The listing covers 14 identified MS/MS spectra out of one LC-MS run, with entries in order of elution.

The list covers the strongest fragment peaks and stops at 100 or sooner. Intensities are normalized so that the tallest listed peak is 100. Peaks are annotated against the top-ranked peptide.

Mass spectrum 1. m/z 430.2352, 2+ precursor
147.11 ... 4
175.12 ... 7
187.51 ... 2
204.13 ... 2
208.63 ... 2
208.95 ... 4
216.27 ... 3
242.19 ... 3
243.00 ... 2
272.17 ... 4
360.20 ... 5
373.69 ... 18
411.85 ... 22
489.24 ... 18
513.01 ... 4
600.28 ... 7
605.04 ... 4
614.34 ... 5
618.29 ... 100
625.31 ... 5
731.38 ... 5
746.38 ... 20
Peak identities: 175.12 -> y1 | 360.20 -> y3 | 489.24 -> y4 | 618.29 -> y5 | 746.38 -> y6 | 373.69 -> y6++ | 242.19 -> b2 | 600.28 -> y5-H2O
Match: LKEENAR
Confidence in the match: confident

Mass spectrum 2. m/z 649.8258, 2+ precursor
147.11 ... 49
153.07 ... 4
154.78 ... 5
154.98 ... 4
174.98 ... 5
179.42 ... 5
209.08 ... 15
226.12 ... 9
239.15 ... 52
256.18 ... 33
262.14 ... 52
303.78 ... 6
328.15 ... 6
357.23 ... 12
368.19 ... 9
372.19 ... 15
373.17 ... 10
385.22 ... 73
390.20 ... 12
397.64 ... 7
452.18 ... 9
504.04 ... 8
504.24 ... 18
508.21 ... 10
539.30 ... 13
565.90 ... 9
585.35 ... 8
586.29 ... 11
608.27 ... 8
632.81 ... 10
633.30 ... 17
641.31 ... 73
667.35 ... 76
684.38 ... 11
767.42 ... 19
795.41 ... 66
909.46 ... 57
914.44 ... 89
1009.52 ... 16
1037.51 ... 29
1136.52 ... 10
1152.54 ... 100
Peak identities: 147.11 -> y1 | 262.14 -> y2 | 390.20 -> y3 | 504.24 -> y4 | 914.44 -> y8 | 256.18 -> b2 | 385.22 -> b3 | 539.30 -> b5 | 667.35 -> b6 | 795.41 -> b7 | 909.46 -> b8 | 1037.51 -> b9 | 1152.54 -> b10 | 372.19 -> y3-H2O | 373.17 -> y3-NH3 | 239.15 -> b2-NH3 | 368.19 -> b3-NH3 | 357.23 -> a3 | 767.42 -> a7 | 1009.52 -> a9 | 641.31 -> p-NH3++
Match: VREPGQQNQDK
Confidence in the match: confident

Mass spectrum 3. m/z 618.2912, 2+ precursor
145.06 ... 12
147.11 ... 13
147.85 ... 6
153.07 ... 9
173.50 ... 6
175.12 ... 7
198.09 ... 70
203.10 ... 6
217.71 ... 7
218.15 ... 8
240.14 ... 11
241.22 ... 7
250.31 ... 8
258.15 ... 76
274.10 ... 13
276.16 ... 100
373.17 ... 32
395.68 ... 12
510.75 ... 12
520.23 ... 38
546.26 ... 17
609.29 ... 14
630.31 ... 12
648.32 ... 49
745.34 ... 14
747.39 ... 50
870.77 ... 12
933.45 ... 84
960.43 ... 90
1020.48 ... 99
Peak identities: 147.11 -> y1 | 276.16 -> y2 | 520.23 -> y4 | 648.32 -> y5 | 747.39 -> y6 | 933.45 -> y8 | 1020.48 -> y9 | 510.75 -> y9++ | 546.26 -> y10++ | 145.06 -> b2 | 960.43 -> b10 | 258.15 -> y2-H2O | 373.17 -> y3-H2O | 630.31 -> y5-H2O | 198.09 -> b3-H2O | 609.29 -> p-H2O++ | 274.10 -> int. SGE
Match: GSASGEVKEDEK
Confidence in the match: confident

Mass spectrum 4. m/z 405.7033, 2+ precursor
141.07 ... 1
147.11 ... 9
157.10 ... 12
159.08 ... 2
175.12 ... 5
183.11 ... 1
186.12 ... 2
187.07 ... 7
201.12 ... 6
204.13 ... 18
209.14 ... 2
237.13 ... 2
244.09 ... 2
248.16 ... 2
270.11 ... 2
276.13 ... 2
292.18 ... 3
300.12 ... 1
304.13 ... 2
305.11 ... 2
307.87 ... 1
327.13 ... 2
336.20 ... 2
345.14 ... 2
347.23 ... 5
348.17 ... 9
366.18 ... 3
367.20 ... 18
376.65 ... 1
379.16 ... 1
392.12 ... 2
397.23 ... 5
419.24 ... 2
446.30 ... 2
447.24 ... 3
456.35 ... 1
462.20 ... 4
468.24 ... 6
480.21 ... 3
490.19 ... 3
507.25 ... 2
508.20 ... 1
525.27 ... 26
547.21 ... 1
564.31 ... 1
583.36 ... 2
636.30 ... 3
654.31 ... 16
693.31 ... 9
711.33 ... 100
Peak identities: 147.11 -> y1 | 204.13 -> y2 | 367.20 -> y3 | 468.24 -> y4 | 525.27 -> y5 | 654.31 -> y6 | 711.33 -> y7 | 157.10 -> b2 | 186.12 -> y2-H2O | 507.25 -> y5-H2O | 636.30 -> y6-H2O | 693.31 -> y7-H2O | 141.07 -> int. GT-H2O | 159.08 -> int. GT | 187.07 -> int. GE | 244.09 -> int. GEG | 345.14 -> int. GEGT | 379.16 -> int. GTYG
Match: VGEGTYGK
Confidence in the match: confident

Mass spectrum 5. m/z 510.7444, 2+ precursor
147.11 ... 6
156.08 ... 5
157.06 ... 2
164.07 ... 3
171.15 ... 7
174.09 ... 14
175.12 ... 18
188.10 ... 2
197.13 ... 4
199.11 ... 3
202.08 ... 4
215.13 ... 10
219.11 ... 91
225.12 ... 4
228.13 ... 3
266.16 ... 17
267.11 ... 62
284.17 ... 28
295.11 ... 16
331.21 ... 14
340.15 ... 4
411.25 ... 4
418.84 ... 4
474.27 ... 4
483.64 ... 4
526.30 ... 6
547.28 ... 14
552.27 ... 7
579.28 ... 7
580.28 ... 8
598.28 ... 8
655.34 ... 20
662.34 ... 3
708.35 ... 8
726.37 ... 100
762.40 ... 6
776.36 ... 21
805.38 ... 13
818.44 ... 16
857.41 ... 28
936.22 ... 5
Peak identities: 147.11 -> y1 | 284.17 -> y2 | 526.30 -> y4 | 655.34 -> y5 | 726.37 -> y6 | 857.41 -> y7 | 295.11 -> b2 | 266.16 -> y2-H2O | 267.11 -> a2
Match: YMAELEHK
Confidence in the match: confident

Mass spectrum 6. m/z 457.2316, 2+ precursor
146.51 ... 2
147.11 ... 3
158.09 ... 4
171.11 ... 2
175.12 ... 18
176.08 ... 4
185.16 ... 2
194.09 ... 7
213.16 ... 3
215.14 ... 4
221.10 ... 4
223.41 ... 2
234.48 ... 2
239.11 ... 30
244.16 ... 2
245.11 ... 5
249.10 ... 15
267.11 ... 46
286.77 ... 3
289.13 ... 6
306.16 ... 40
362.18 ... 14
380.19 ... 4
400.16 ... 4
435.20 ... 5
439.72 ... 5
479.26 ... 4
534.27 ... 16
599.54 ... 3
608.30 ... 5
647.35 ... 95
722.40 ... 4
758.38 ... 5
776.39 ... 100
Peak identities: 175.12 -> y1 | 306.16 -> y2 | 435.20 -> y3 | 534.27 -> y4 | 647.35 -> y5 | 776.39 -> y6 | 267.11 -> b2 | 380.19 -> b3 | 479.26 -> b4 | 608.30 -> b5 | 158.09 -> y1-NH3 | 289.13 -> y2-NH3 | 758.38 -> y6-H2O | 249.10 -> b2-H2O | 362.18 -> b3-H2O | 239.11 -> a2 | 185.16 -> int. LV-CO | 213.16 -> int. LV
Match: HELVEMR
Confidence in the match: confident

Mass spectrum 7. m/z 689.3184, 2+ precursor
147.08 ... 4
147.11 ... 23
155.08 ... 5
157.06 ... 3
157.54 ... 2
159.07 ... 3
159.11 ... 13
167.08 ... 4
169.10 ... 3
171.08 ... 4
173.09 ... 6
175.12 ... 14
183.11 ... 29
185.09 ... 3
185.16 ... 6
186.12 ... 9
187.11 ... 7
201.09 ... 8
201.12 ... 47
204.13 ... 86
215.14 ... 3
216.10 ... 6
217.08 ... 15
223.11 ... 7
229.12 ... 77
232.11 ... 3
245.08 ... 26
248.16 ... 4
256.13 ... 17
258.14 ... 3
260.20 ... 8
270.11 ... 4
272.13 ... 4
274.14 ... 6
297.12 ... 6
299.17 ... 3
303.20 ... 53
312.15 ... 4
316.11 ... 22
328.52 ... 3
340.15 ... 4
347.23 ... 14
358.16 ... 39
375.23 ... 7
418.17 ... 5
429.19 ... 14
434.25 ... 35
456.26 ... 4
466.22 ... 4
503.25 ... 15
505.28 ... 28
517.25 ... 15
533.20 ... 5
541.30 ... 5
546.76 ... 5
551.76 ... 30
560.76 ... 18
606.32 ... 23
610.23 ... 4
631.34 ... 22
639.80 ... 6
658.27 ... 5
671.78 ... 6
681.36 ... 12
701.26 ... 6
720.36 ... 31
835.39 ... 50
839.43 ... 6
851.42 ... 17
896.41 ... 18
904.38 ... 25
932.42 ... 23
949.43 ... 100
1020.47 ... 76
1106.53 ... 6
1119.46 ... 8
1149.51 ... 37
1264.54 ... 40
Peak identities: 147.11 -> y1 | 204.13 -> y2 | 303.20 -> y3 | 434.25 -> y4 | 505.28 -> y5 | 606.32 -> y6 | 720.36 -> y7 | 835.39 -> y8 | 949.43 -> y9 | 1020.47 -> y10 | 1149.51 -> y11 | 1264.54 -> y12 | 229.12 -> b2 | 358.16 -> b3 | 429.19 -> b4 | 658.27 -> b6 | 186.12 -> y2-H2O | 187.11 -> y2-NH3 | 932.42 -> y9-NH3 | 466.22 -> y9-H2O++ | 340.15 -> b3-H2O | 201.12 -> a2 | 155.08 -> int. TA-H2O | 173.09 -> int. TA | 201.09 -> int. EA | 216.10 -> int. NT | 217.08 -> int. DE-CO | 245.08 -> int. DE | 316.11 -> int. DEA | 418.17 -> int. NTAM
Match: LDEANDNTAMVGK
Confidence in the match: confident

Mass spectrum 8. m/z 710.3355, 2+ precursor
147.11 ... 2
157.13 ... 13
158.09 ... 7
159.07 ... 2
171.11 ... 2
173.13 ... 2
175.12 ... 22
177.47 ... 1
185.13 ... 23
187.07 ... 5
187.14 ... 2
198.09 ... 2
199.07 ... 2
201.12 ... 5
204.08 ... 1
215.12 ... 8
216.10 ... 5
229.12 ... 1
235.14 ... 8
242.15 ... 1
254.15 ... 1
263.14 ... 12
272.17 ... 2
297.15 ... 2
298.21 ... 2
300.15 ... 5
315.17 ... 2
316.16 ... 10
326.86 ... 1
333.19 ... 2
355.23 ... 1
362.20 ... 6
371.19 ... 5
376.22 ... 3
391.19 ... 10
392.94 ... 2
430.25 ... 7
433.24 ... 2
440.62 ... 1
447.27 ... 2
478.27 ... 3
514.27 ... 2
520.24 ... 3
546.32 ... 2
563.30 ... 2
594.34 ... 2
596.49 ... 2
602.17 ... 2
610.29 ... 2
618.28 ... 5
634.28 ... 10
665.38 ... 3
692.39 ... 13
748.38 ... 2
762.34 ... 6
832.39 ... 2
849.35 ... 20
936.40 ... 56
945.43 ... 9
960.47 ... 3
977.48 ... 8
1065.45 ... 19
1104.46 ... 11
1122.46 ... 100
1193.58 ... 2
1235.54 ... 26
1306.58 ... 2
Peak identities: 175.12 -> y1 | 391.19 -> y3 | 520.24 -> y4 | 634.28 -> y5 | 762.34 -> y6 | 936.40 -> y8 | 1065.45 -> y9 | 1122.46 -> y10 | 1235.54 -> y11 | 618.28 -> y11++ | 1306.58 -> y12 | 185.13 -> b2 | 298.21 -> b3 | 355.23 -> b4 | 158.09 -> y1-NH3 | 1104.46 -> y10-H2O | 157.13 -> a2 | 159.07 -> int. GE-CO | 171.11 -> int. IG | 187.07 -> int. GE | 198.09 -> int. SQ-H2O | 216.10 -> int. SQ | 242.15 -> int. AIG | 300.15 -> int. IGE
Match: LAIGESSQNESER
Confidence in the match: confident

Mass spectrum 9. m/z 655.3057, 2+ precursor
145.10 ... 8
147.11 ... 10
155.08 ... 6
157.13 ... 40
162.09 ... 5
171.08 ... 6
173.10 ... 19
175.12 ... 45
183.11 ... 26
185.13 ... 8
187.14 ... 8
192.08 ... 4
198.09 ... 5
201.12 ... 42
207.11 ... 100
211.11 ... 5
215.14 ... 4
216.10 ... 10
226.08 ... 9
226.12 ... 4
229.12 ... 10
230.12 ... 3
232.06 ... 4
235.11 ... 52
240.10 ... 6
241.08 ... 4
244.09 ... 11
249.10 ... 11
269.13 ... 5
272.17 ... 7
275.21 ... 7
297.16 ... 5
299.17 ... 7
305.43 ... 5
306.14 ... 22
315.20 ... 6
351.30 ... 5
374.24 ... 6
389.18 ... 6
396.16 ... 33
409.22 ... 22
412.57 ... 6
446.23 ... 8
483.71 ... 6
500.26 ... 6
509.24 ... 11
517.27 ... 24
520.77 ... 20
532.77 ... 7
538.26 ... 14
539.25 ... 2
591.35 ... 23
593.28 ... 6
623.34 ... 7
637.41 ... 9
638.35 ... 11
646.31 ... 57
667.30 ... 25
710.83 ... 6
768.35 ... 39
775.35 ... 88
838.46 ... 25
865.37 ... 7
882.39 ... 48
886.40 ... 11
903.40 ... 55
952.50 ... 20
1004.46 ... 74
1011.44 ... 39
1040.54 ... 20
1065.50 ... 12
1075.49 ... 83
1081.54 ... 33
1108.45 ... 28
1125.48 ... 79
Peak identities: 175.12 -> y1 | 409.22 -> y3 | 538.26 -> y4 | 667.30 -> y5 | 768.35 -> y6 | 882.39 -> y7 | 1011.44 -> y8 | 1125.48 -> y9 | 185.13 -> b2 | 299.17 -> b3 | 865.37 -> y7-NH3 | 1108.45 -> y9-NH3 | 157.13 -> a2
Match: AINENTEESFR
Confidence in the match: confident

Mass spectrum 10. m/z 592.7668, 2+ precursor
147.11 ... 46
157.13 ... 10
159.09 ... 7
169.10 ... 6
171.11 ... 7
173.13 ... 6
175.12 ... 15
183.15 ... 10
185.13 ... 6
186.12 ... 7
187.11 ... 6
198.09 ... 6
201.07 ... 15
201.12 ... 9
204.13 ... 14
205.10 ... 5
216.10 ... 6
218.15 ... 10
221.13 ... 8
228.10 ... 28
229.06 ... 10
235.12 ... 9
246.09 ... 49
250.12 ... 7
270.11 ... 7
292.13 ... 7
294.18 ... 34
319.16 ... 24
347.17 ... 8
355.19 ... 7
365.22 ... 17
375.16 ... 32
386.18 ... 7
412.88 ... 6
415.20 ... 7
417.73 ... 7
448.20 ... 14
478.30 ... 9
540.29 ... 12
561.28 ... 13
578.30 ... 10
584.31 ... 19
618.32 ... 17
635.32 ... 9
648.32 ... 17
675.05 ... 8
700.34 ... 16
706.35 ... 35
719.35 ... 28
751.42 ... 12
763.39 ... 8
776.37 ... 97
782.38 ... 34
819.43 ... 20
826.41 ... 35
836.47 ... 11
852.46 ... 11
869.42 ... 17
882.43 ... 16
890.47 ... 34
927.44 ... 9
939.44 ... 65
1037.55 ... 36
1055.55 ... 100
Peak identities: 147.11 -> y1 | 204.13 -> y2 | 319.16 -> y3 | 448.20 -> y4 | 561.28 -> y5 | 648.32 -> y6 | 719.35 -> y7 | 776.37 -> y8 | 939.44 -> y9 | 246.09 -> b2 | 186.12 -> y2-H2O | 187.11 -> y2-NH3 | 229.06 -> b2-NH3 | 198.09 -> int. GAS-H2O | 216.10 -> int. GAS | 292.13 -> int. YGA
Match: MNYGASLEDGK
Confidence in the match: confident

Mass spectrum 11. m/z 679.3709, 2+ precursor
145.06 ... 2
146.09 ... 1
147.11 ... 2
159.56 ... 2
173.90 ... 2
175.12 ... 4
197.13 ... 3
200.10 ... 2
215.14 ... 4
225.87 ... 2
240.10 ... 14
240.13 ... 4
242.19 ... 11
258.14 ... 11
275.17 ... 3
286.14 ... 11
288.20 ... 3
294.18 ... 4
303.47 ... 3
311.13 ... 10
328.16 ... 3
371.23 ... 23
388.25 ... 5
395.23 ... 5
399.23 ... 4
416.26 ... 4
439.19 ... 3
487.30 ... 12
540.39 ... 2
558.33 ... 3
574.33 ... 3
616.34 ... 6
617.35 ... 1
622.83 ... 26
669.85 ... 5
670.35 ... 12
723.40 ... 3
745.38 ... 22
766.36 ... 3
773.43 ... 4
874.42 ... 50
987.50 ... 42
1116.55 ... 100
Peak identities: 175.12 -> y1 | 288.20 -> y2 | 416.26 -> y4 | 487.30 -> y5 | 616.34 -> y6 | 745.38 -> y7 | 874.42 -> y8 | 987.50 -> y9 | 1116.55 -> y10 | 622.83 -> y11++ | 242.19 -> b2 | 371.23 -> b3 | 670.35 -> p-H2O++ | 200.10 -> int. AGA | 240.13 -> int. KE-H2O | 258.14 -> int. KE
Match: IKEIEEEAGALR
Confidence in the match: confident

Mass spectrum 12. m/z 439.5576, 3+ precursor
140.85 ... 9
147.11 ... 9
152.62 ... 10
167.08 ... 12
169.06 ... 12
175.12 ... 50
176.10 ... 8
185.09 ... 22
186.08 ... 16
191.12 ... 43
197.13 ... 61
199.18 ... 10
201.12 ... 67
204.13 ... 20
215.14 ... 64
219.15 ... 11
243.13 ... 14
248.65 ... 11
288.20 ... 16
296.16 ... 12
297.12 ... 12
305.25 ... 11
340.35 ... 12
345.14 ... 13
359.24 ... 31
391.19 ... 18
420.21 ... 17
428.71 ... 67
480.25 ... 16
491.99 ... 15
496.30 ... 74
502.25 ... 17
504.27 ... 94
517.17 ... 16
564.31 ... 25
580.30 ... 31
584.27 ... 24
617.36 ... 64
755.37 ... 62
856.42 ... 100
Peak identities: 175.12 -> y1 | 288.20 -> y2 | 359.24 -> y3 | 496.30 -> y4 | 248.65 -> y4++ | 755.37 -> y7 | 856.42 -> y8 | 428.71 -> y8++ | 502.25 -> y9++ | 243.13 -> b2 | 420.21 -> y8-NH3++ | 296.16 -> b3-H2O | 215.14 -> a2
Match: EIAFTGSDHAIR
Confidence in the match: confident

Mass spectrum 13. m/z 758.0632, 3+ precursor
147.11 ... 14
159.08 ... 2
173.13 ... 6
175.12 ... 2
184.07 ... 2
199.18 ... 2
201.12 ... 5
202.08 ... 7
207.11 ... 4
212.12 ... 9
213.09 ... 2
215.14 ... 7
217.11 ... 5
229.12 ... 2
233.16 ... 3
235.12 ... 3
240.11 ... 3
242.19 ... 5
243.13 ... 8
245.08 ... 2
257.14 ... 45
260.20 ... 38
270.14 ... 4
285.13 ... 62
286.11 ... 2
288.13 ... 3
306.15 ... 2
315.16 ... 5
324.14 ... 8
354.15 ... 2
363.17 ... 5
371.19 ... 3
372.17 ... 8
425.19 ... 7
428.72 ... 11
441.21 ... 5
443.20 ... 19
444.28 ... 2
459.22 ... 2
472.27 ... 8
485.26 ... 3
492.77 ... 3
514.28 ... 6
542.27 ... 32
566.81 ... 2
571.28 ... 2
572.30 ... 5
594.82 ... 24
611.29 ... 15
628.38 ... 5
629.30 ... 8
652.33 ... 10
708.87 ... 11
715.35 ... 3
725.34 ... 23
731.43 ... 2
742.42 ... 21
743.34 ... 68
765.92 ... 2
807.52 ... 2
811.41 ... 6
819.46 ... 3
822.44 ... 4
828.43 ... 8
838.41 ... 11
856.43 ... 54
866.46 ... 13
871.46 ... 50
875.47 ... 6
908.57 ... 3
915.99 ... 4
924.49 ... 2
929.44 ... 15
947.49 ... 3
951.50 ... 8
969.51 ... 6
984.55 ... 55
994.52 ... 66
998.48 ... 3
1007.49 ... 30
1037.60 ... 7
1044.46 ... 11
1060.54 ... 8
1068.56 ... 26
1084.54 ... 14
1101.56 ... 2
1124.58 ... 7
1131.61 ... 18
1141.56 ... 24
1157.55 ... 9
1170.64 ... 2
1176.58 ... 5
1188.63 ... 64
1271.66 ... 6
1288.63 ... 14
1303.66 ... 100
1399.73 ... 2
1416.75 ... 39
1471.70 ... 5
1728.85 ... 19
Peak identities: 147.11 -> y1 | 260.20 -> y2 | 472.27 -> y4 | 628.38 -> y5 | 742.42 -> y6 | 871.46 -> y7 | 984.55 -> y8 | 492.77 -> y8++ | 1131.61 -> y9 | 1188.63 -> y10 | 594.82 -> y10++ | 1303.66 -> y11 | 652.33 -> y11++ | 1416.75 -> y12 | 708.87 -> y12++ | 822.44 -> y14++ | 994.52 -> y18++ | 285.13 -> b2 | 372.17 -> b3 | 443.20 -> b4 | 542.27 -> b5 | 629.30 -> b6 | 743.34 -> b7 | 856.43 -> b8 | 428.72 -> b8++ | 969.51 -> b9 | 485.26 -> b9++ | 1084.54 -> b10 | 1141.56 -> b11 | 571.28 -> b11++ | 1288.63 -> b12 | 242.19 -> y2-H2O | 354.15 -> b3-H2O | 425.19 -> b4-H2O | 611.29 -> b6-H2O | 306.15 -> b6-H2O++ | 725.34 -> b7-H2O | 363.17 -> b7-H2O++ | 838.41 -> b8-H2O | 951.50 -> b9-H2O | 998.48 -> b18-NH3++ | 257.14 -> a2 | 514.28 -> a5 | 715.35 -> a7 | 828.43 -> a8 | 184.07 -> int. SN-H2O | 201.12 -> int. LD-CO | 202.08 -> int. SN | 213.09 -> int. PD | 215.14 -> int. IE-CO | 229.12 -> int. LD | 243.13 -> int. IE | 315.16 -> int. SNL
Match: HFSAVSNLLDGFIENRPDLK
Confidence in the match: confident

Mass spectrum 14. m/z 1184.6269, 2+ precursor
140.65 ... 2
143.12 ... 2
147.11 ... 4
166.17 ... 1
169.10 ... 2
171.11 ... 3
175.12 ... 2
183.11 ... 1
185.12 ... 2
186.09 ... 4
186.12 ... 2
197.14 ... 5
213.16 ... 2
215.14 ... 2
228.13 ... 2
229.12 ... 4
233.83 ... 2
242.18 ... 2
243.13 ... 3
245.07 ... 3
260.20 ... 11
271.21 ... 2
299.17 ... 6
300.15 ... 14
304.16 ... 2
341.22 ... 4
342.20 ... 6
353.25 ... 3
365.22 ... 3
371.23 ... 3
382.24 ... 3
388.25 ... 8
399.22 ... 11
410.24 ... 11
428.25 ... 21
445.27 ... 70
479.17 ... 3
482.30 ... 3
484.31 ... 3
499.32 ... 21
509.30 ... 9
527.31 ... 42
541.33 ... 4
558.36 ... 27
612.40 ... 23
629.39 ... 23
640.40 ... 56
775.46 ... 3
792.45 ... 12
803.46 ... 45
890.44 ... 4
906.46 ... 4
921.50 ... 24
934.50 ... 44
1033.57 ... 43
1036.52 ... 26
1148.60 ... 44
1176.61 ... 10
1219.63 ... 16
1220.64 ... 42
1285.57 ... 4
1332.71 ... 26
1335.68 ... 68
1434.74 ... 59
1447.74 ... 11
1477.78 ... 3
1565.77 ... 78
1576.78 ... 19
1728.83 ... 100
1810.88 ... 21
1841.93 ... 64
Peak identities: 147.11 -> y1 | 260.20 -> y2 | 388.25 -> y3 | 445.27 -> y4 | 558.36 -> y5 | 629.39 -> y6 | 792.45 -> y7 | 921.50 -> y8 | 1036.52 -> y9 | 1220.64 -> y11 | 1335.68 -> y12 | 1434.74 -> y13 | 1565.77 -> y14 | 1728.83 -> y15 | 1841.93 -> y16 | 186.12 -> b2 | 428.25 -> b4 | 527.31 -> b5 | 640.40 -> b6 | 803.46 -> b7 | 934.50 -> b8 | 1033.57 -> b9 | 1148.60 -> b10 | 1219.63 -> b11 | 1332.71 -> b12 | 1447.74 -> b13 | 1576.78 -> b14 | 1810.88 -> b16 | 242.18 -> y2-H2O | 371.23 -> y3-NH3 | 541.33 -> y5-NH3 | 169.10 -> b2-NH3 | 410.24 -> b4-H2O | 509.30 -> b5-H2O | 271.21 -> a3 | 499.32 -> a5 | 612.40 -> a6 | 775.46 -> a7 | 143.12 -> int. GI-CO | 171.11 -> int. GI | 185.12 -> int. AI | 186.09 -> int. GQ | 213.16 -> int. VL | 215.14 -> int. IE-CO | 229.12 -> int. EV | 243.13 -> int. IE | 245.07 -> int. DE | 299.17 -> int. IGQ | 300.15 -> int. GIE | 342.20 -> int. IEV | 399.22 -> int. GIEV | 479.17 -> int. DEYA
Match: KGIEVLYMVDAIDEYAIGQLK
Confidence in the match: confident

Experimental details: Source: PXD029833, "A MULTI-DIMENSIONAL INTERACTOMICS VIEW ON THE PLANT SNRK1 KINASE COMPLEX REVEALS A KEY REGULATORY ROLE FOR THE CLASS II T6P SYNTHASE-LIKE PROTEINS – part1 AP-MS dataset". Species: Arabidopsis thaliana. The protease used was trypsin.